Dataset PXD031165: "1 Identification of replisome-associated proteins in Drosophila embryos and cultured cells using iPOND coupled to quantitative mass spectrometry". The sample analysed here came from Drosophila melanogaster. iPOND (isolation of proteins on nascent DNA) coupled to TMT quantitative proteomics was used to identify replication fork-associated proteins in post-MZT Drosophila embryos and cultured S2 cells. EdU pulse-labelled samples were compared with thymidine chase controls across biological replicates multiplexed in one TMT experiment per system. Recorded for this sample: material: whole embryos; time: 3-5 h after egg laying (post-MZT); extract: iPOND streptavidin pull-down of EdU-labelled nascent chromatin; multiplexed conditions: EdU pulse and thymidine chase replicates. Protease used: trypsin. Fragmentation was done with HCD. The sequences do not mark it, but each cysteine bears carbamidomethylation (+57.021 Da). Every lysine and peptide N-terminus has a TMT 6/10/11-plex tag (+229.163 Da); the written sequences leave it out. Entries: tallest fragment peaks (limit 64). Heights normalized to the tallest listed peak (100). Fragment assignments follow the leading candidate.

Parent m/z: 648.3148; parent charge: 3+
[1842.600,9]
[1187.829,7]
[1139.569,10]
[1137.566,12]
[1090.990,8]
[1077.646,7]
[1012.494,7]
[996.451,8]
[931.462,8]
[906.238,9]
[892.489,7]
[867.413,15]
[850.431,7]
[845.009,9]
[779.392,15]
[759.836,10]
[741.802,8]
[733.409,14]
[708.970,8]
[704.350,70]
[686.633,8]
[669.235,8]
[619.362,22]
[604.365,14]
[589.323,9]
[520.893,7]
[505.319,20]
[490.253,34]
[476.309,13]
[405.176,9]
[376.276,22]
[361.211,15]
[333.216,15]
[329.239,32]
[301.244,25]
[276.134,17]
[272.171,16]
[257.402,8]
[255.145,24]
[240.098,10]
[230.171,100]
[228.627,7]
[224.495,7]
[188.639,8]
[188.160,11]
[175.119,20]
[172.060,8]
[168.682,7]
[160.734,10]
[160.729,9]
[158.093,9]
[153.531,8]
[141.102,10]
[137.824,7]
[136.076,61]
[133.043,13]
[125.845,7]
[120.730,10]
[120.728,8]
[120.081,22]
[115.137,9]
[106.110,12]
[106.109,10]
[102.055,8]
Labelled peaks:
376.276	y1+
505.319	y2+
619.362	y3+
779.392	y4+
850.431	y5+
361.211	b1+
490.253	b2+
589.323	b3+
704.350	b4+
867.413	b5+
996.451	b6+
333.216	a1+
102.055	Imm-E
133.043	Imm-C(cam)
136.076	Imm-Y
230.171	whole tag
Proposed peptide: MEVDYEPACNEK
Confidence in the match: confident, 99%
Mods: only the fixed ones; Chemical formula: C77[13C]8H133N17[15N]2O28S2; Calculated mass: 1941.9218 Da; Error: +0.4 ppm; Matched intensity: 45%; Backbone bonds with an ion: 11 of 11; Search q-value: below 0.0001; Precursor neutral mass: 1941.923 Da; Order taken from the database: none